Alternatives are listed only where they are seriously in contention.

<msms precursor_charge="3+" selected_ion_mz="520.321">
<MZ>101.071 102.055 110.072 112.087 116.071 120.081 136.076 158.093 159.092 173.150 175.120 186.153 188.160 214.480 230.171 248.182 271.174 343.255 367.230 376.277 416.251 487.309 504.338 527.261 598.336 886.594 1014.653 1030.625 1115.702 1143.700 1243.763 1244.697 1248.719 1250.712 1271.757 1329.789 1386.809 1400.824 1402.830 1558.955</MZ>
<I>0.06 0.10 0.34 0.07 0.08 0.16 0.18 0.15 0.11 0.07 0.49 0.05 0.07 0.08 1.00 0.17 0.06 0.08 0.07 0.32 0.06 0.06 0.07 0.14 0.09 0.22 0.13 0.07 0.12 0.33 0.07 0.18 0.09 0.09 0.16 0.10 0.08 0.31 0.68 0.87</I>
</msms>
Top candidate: (tmt)-WLK(tmt)QEQLR
Assignment confidence: 99%
Mods: a TMT 6/10/11-plex tag on the N-terminus and a TMT 6/10/11-plex tag on K3; Molecular formula: C66[13C]8H121N17[15N]2O17; Theoretical neutral mass: 1557.9397 Da; Matched intensity: 53%; Bond coverage: 7 of 7; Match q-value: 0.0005; Source protein: Kinesin-like protein KIF1C (KIF1C, O43896); Position in protein: 941-948; Protein's organism: Homo sapiens; Neutral mass: 1557.941 Da; Order not shown by the fragments: none
Interpreted peaks: 230.171 whole tag, 1558.955 p, 175.120 y1, 1143.700 b5, 886.594 b3, 1271.757 b6, 158.093 y1-NH3, 1014.653 b4, 1115.702 a5, 159.092 Imm-W, 102.055 Imm-E, 1243.763 a6, 112.087 Imm-R-NH3, 1030.625 y6, 416.251 b1, 101.071 Imm-Q

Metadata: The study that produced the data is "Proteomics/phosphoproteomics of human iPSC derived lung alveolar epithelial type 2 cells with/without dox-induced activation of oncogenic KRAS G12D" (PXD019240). Sample: Homo sapiens. Sample details: strain: iPSC line with NKX2-1 GFP and SFTPC tdTomato reporters; material: iPSC-derived alveolar epithelial type 2 cells; genotype: doxycycline-inducible KRAS G12D in AAVS1; extract: whole proteome; tmt mix: doxycycline vs vehicle. The protease used was trypsin. Run on Q Exactive HF-X. Where isotope peaks gave a fragment's charge, it was converted to its singly charged m/z.